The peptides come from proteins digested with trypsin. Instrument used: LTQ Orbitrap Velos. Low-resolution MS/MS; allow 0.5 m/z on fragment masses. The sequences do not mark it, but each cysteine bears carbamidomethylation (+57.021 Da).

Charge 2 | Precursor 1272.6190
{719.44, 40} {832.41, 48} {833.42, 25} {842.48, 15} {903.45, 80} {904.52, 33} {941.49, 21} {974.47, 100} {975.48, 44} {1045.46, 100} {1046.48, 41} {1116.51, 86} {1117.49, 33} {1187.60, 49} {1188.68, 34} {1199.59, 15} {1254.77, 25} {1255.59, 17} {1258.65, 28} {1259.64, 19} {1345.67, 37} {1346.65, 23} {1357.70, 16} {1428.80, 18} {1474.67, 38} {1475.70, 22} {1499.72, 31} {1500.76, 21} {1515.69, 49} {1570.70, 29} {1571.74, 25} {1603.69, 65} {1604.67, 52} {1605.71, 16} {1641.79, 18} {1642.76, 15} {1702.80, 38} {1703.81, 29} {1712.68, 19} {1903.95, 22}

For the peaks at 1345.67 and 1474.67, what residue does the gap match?
A gap of 129.00 fits glutamate (E), residue mass 129.04.

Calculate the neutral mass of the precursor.
Taking the proton mass 1.00728 off the m/z and then multiplying by 2 gives 2543.223 Da.

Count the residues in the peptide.
Peptide length = 25 residues.

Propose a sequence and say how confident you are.
  VTQQNASLVEESAAAAAALEEQASR (0.99)

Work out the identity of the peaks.
y10: 1045.46
y9: 974.47
y11: 1116.51
y8: 903.45
y16: 1603.69
y16 M+1: 1604.67
y12: 1187.60
y7: 832.41
y9 M+1: 975.48
y10 M+1: 1046.48
y6: 719.44
y17: 1702.80
y15: 1474.67
y14: 1345.67
y12 M+1: 1188.68
y11 M+1: 1117.49
y8 M+1: 904.52
b15: 1499.72
y17 M+1: 1703.81
b16: 1570.70
y13: 1258.65
y7 M+1: 833.42
b16 M+1: 1571.74
y14 M+1: 1346.65
y15 M+1: 1475.70
b9: 941.49
b15 M+1: 1500.76
y13 M+1: 1259.64
b18: 1712.68
b14: 1428.80
b17: 1641.79
b13: 1357.70
b8: 842.48
b17 M+1: 1642.76
b11: 1199.59

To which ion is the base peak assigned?
At m/z 1045.46 the ion is y10, which denotes the last 10 residues (AAALEEQASR), charge 1+.

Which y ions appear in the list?
y6, y7, y8, y9, y10, y11, y12, y13, y14, y15, y16 and y17.

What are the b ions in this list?
b8, b9, b11, b13, b14, b15, b16, b17 and b18.

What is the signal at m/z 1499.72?
m/z: 1499.72 | Ion: b15 | Description: the first 15 residues (VTQQNASLVEESAAA), charge 1+